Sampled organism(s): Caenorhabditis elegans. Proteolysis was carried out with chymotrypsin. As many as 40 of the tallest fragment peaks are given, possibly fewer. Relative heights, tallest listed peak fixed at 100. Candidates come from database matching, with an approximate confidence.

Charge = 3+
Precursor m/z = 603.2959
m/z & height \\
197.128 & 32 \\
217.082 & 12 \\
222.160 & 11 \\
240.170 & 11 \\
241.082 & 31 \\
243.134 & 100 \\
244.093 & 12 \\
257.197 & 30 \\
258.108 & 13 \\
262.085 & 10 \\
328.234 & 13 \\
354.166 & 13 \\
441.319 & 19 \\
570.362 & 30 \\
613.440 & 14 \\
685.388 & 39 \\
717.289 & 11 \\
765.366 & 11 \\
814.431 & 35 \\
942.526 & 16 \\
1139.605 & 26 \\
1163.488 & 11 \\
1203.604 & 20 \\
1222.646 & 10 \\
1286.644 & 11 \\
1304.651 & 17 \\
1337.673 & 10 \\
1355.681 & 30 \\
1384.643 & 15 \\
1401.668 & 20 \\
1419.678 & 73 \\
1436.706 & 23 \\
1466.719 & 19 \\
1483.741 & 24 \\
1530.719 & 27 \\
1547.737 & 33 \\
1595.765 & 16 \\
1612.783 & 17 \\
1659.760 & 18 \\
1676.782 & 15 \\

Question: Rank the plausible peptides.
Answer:
1. KKALEDEKNM(ox)TDQEL: firm

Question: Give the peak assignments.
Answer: 257.20: b_2 | 328.23: b_3 | 441.32: b_4 | 570.36: b_5 | 685.39: b_6 | 814.43: b_7 | 942.53: b_8 | 1203.60: b_10 | 1304.65: b_11 | 1419.68: b_12 | 1547.74: b_13 | 1676.78: b_14 | 243.13: y_2-H2O | 240.17: b_2-NH3 | 1139.61: b_10-CH4SO | 1286.64: b_11-H2O | 1355.68: b_12-CH4SO | 1401.67: b_12-H2O | 1483.74: b_13-CH4SO | 1530.72: b_13-NH3 | 765.37: b_13-H2O++ | 1612.78: b_14-CH4SO | 1659.76: b_14-NH3 | 217.08: internal-TD | 244.09: internal-DQ | 258.11: internal-QE | 262.09: internal-NM(ox)

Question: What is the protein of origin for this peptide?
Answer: 26S proteasome non-ATPase regulatory subunit 14 (rpn-11, O76577), residues 258 to 272.